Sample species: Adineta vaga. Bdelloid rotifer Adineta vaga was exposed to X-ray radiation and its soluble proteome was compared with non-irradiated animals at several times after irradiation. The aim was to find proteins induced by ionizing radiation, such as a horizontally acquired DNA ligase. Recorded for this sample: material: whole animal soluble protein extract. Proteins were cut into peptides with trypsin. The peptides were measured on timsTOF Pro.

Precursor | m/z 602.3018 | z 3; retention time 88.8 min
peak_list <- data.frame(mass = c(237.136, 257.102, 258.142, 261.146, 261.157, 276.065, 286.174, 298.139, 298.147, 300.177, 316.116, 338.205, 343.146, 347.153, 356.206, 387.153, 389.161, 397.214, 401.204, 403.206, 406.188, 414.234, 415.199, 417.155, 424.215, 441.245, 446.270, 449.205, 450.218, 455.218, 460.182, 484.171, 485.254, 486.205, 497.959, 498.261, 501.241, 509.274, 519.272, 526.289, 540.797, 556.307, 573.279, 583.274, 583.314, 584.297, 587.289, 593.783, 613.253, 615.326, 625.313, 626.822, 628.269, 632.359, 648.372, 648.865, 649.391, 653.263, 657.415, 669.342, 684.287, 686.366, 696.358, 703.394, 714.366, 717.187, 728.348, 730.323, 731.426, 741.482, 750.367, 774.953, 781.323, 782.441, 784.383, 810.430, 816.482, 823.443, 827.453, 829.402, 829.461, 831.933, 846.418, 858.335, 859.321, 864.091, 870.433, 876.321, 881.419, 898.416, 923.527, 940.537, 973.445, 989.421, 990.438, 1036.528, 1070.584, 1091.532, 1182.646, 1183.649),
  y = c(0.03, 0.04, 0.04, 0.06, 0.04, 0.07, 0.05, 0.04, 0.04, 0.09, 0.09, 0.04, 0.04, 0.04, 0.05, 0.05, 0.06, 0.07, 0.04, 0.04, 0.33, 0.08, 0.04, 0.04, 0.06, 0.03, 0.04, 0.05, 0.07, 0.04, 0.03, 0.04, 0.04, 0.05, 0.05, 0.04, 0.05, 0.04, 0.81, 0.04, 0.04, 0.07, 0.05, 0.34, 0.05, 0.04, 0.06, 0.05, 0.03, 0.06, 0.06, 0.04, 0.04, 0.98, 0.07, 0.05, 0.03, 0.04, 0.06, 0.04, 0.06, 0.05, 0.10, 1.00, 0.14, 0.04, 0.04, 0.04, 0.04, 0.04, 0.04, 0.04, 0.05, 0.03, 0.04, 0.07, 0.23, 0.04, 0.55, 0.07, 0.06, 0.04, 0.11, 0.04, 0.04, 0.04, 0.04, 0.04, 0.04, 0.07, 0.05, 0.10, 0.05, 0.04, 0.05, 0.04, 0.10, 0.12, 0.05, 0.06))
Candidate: TLADEAIDC[Carbamidomethyl]LAILC[Carbamidomethyl]AR, 0.99
PTMs: carbamidomethylation on C9 and carbamidomethylation on C14 | Chemical formula: C75H129N21O26S2 | Mass error: -1.3 ppm | Cleavages seen: 9 of 15 | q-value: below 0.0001 | Neutral mass: 1803.884 Da | Order not shown by the fragments: T1-A3, E5-I7, C14-R16
Peaks accounted for: 406.188 = y3 | 519.272 = y4 | 632.359 = y5 | 703.394 = y6 | 816.482 = y7 | 1091.532 = y9 | 286.174 = b3 | 401.204 = b4 | 714.366 = b7 | 829.402 = b8 | 989.421 = b9 | 389.161 = y3-NH3 | 615.326 = y5-NH3 | 686.366 = y6-NH3 | 583.274 = b6-H2O | 696.358 = b7-H2O | 276.065 = DC[Carbamidomethyl] internal | 316.116 = ADE internal | 387.153 = ADEA internal